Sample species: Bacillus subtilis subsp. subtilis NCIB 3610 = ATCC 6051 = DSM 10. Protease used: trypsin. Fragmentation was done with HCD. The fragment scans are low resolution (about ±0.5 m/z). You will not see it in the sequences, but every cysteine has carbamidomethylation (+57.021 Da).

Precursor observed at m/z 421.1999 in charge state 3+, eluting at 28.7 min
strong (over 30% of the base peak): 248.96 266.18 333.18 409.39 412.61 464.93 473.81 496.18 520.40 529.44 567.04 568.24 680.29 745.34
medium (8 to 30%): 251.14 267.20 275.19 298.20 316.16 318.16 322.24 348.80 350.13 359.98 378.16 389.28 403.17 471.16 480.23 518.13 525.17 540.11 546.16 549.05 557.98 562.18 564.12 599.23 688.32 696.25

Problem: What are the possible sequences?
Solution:
  EGEEHLAYWK 99%

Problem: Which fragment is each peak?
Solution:
y2 333.18
y6^2 409.39
y7^2 473.81
y3 496.18
y4 or y9^2 567.04
y5 680.29